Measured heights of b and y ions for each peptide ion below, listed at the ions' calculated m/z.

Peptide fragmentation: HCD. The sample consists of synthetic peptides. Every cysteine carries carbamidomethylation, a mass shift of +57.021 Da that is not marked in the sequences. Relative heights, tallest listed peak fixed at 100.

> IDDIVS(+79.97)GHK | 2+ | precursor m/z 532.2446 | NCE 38
147.113   13.00 = y1
229.118   68.02 = b2
284.172   37.99 = y2
341.193   23.00 = y3
344.145   100.00 = b3
457.229   2.00 = b4
508.192   14.00 = y4
607.260   5.00 = y5
950.398   12.00 = y8

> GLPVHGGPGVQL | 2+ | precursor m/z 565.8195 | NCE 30
132.102   100.00 = y1
171.113   30.00 = b2
260.160   43.99 = y2
268.166   11.00 = b3
436.243   23.00 = b10 2+
480.767   23.00 = y10 2+
500.272   25.00 = b11 2+
504.293   17.00 = b5
513.303   17.00 = y5
561.314   14.00 = b6
618.336   21.00 = b7
764.405   12.00 = y8
772.410   33.01 = b9
871.478   100.00 = b10
960.526   31.01 = y10
999.537   17.00 = b11

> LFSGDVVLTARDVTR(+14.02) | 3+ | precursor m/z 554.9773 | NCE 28
189.135   1.00 = y1
261.160   7.00 = b2
389.251   2.00 = y3
473.277   1.00 = y8 2+
522.812   3.00 = y9 2+
572.346   8.00 = y10 2+
629.859   3.00 = y11 2+
658.370   13.00 = y12 2+
701.886   100.00 = y13 2+
775.420   25.00 = y14 2+

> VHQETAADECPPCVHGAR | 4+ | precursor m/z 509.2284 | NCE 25
237.135   2.00 = b2
298.145   1.00 = b5 2+
298.485   7.00 = y8 3+
303.178   2.00 = y3
333.664   2.00 = b6 2+
351.829   5.00 = y9 3+
365.193   1.00 = b3
369.182   2.00 = b7 2+
394.843   1.00 = y10 3+
398.698   12.00 = y7 2+
426.696   3.00 = b8 2+
433.185   2.00 = y11 3+
440.236   2.00 = y4
447.224   100.00 = y8 2+
456.864   2.00 = y12 3+
491.217   5.00 = b9 2+
494.236   3.00 = b4
527.240   23.00 = y9 2+
591.761   4.00 = y10 2+
595.283   5.00 = b5
649.274   10.00 = y11 2+
666.321   15.00 = b6
684.793   5.00 = y12 2+
699.336   2.00 = y6
737.358   10.00 = b7
796.388   6.00 = y7
852.385   8.00 = b8
893.441   6.00 = y8
981.427   7.00 = b9

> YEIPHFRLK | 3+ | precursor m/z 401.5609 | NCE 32
147.113   3.00 = y1
260.197   2.00 = y2
293.113   12.00 = b2
350.716   68.99 = y5 2+
399.243   100.00 = y6 2+
406.197   1.00 = b3
416.298   6.00 = y3
455.785   4.00 = y7 2+
520.306   3.00 = y8 2+
563.366   48.00 = y4
700.425   30.00 = y5
797.478   39.99 = y6

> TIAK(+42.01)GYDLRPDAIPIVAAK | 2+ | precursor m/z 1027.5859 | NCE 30
147.113   16.00 = y1
215.139   15.00 = b2
218.150   28.00 = y2
286.176   3.00 = b3
289.187   48.00 = y3
388.255   35.01 = y4
456.282   12.00 = b4
598.392   68.02 = y6
632.393   17.00 = y12 2+
672.351   31.01 = b12 2+
728.893   26.00 = b13 2+
777.420   31.01 = b14 2+
782.513   11.00 = y8
791.393   11.00 = b7
799.949   7.00 = y15 2+
833.962   20.00 = b15 2+
883.496   9.00 = b16 2+
885.001   14.00 = y16 2+
919.015   10.00 = b17 2+
920.520   24.00 = y17 2+
954.533   2.00 = b18 2+
994.593   10.00 = y10
1060.579   15.00 = b9
1150.694   4.00 = y11
1263.778   24.00 = y12
1272.658   27.00 = b11
1343.695   18.01 = b12
1456.779   100.00 = b13
1598.890   12.00 = y15
1666.916   14.00 = b15
1765.985   15.00 = b16
1837.022   8.00 = b17
1908.059   3.00 = b18

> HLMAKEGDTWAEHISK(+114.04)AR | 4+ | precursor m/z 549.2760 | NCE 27
175.119   6.00 = y1
246.156   4.00 = y2
251.150   40.99 = b2
344.709   9.00 = y5 2+
355.686   17.00 = b6 2+
382.191   7.00 = b3
384.197   7.00 = b7 2+
413.238   22.00 = y6 2+
441.711   15.00 = b8 2+
453.228   18.99 = b4
477.759   5.00 = y7 2+
488.294   8.00 = y3
492.234   3.00 = b9 2+
502.898   50.98 = b13 3+
513.278   17.00 = y8 2+
540.593   11.00 = b14 3+
569.603   4.00 = b15 3+
575.326   100.00 = y4
604.971   10.00 = y15 3+
606.318   20.00 = y9 2+
620.793   6.00 = b11 2+
648.651   38.99 = y16 3+
656.841   26.00 = y10 2+
685.314   30.00 = b12 2+
686.346   34.01 = y17 3+
688.410   42.99 = y5
710.365   3.00 = b6
714.355   10.00 = y11 2+
742.866   46.00 = y12 2+
753.843   34.01 = b13 2+
807.387   21.00 = y13 2+
825.469   7.00 = y6
871.434   4.00 = y14 2+
906.953   5.00 = y15 2+
1025.549   5.00 = y8

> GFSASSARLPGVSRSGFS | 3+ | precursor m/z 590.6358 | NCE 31
106.050   4.00 = y1
205.097   18.01 = b2
292.129   10.00 = b3
447.227   4.00 = y9 2+
581.820   3.00 = y11 2+
617.339   10.00 = y12 2+
640.305   4.00 = y6
660.855   29.00 = y13 2+
687.368   2.00 = b14 2+
704.371   87.01 = y14 2+
730.884   5.00 = b15 2+
739.373   1.00 = y7
739.889   41.99 = y15 2+
759.395   1.00 = b16 2+
764.369   3.00 = b8
783.405   100.00 = y16 2+
796.395   5.00 = y8
877.453   2.00 = b9
893.448   8.00 = y9
1006.532   1.00 = y10